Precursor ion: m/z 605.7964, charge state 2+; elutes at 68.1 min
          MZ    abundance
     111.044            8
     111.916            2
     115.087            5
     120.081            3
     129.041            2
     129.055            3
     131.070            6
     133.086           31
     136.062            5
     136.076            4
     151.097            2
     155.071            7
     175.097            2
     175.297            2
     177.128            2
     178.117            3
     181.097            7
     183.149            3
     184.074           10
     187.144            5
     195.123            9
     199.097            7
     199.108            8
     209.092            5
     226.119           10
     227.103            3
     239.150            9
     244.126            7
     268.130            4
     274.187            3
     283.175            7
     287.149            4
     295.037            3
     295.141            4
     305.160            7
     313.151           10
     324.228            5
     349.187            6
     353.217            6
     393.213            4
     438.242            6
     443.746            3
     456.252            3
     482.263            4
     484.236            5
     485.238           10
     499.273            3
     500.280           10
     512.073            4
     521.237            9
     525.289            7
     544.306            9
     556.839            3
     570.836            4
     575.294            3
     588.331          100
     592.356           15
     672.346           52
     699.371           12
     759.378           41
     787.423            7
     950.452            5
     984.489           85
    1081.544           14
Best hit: EPPQSPWDRV, 99%
Modified residues: none
Molecular formula: C54H79N15O17
Bond coverage: 6 of 9
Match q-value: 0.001
Species: Homo sapiens
Neutral mass: 1209.578 Da
Residues whose order the peaks leave open: P3-Q4, W7-D8, R9-V10
Fragment assignments: 199.108: a2; 209.092: b2-18; 227.103: b2; 274.187: y2; 295.141: int(PQS-18); 313.151: int(PQS); 484.236: y8-17^2; 521.237: b5-18; 575.294: y4; 672.346: y5; 759.378: y6; 984.489: y8; 1081.544: y9

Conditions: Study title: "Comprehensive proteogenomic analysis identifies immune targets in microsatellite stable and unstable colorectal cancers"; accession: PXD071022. Organism: Homo sapiens. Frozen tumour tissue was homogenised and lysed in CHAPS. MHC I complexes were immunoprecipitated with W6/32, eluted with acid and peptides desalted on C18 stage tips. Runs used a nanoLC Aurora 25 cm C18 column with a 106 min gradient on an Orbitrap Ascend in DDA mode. Recorded for this sample: material: primary tumor tissue (colon); clinical group: colorectal adenocarcinoma; extract: HLA class I peptides (W6/32 immunoprecipitation). Digestion: none; peptides measured without protease treatment. Spectra from Orbitrap Ascend.